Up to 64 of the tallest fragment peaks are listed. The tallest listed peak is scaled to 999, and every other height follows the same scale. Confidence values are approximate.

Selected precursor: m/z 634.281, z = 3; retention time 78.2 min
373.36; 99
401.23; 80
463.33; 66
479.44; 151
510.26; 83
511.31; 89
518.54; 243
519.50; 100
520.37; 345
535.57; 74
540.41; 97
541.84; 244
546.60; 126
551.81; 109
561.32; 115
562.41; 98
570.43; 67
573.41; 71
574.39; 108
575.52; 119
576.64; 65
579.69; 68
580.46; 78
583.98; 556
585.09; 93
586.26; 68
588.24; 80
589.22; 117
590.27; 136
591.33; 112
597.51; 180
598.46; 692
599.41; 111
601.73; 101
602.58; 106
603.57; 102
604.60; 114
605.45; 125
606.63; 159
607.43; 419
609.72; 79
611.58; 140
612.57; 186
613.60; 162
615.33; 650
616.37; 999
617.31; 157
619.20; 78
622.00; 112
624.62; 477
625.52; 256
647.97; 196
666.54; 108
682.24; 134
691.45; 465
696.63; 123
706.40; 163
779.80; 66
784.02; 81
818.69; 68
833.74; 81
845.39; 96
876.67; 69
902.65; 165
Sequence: unassigned
Observed mass: 1899.821 Da

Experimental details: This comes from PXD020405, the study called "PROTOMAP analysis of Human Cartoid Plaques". Taxonomy: Homo sapiens. Conditions of this sample: material: carotid atherosclerotic plaque tissue; clinical group: carotid atherosclerosis; method: SDS-PAGE in-gel tryptic digest, label-free LC-MS/MS; fraction: gel band 5. Enzyme: trypsin. Note that fragmentation was by CID. Expect fragment mass errors of up to 0.5 m/z.